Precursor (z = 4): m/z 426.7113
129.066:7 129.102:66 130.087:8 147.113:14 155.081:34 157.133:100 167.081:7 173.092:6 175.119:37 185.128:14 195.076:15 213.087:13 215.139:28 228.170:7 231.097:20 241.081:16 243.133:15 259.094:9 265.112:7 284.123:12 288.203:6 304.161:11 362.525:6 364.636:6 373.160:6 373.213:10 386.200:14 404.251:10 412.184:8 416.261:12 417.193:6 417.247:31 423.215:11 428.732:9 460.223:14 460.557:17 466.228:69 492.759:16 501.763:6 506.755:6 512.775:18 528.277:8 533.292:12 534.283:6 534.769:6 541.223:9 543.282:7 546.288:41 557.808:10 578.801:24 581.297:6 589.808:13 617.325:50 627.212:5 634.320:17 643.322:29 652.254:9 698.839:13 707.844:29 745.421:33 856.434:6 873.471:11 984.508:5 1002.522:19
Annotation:
a2	157.133
y1	175.119
b2	185.128
y2	304.161
y6^2	373.213
internal EQK	386.200
y3	417.247
y7-17^2	428.732
y8-18^2	492.759
y8^2	501.763
y4-18	528.277
y4	546.288
y5	617.325
y6	745.421
y7	873.471
y8-18	984.508
y8	1002.522
Suggested sequence: ALEEAM(cam)EQKAELER
Est. probability: 0.20
Lower-ranked matches: (cam)-ALEEAMEQKAELER [0.20]; ALEE(cam)AMEQKAELER [0.15]; ALE(cam)EAMEQKAELER [0.15]
Too few site-determining ions to place the modification firmly.

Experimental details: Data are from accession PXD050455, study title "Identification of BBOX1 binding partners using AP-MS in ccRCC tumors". The sample was obtained from Homo sapiens. Recorded for this sample: material: cell-derived xenograft tumor; extract: HA-agarose immunoprecipitate, tryptic digest. Digested with trypsin. Instrument: Q Exactive HF, HCD.